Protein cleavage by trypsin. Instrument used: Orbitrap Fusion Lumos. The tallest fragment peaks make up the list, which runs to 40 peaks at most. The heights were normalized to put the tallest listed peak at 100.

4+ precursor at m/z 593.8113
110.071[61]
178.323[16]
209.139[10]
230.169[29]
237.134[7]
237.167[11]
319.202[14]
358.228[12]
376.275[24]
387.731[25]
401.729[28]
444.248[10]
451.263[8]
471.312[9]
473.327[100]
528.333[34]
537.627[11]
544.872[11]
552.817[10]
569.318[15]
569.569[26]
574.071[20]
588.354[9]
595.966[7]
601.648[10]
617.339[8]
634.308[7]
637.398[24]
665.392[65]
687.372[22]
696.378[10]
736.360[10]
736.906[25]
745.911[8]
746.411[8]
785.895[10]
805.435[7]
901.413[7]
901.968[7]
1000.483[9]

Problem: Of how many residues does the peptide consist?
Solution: 16 residues in total.

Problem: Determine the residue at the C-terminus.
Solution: Lysine (K).

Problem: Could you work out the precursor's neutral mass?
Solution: From (m/z − 1.00728) × 4 we get 2371.216 Da.

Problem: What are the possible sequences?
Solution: (tmt)-QLGHHVGFRS(ph)LQDDPK(tmt)
Confidence: very strong
Lower-ranked matches: none in contention

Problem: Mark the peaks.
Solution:
y2+: 473.327
b4+: 665.392
imm H: 110.071
b3+: 528.333
tag ion: 230.169
b5++: 401.729
p-H3PO4++++ 13C: 569.569
y11-H3PO4++: 736.906
a4+: 637.398
y1+: 376.275
y10-H3PO4++: 687.372
p-H3PO4++++: 569.318
b1+: 358.228
y2++: 237.167
y10++: 736.360
internal HV-CO: 209.139
y11++: 785.895
y3+: 588.354
b2+: 471.312
b6++: 451.263
y12-H3PO4++: 805.435
internal HV: 237.134
y8++: 634.308

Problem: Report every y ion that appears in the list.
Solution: y1, y2, y3, y8, y10 and y11.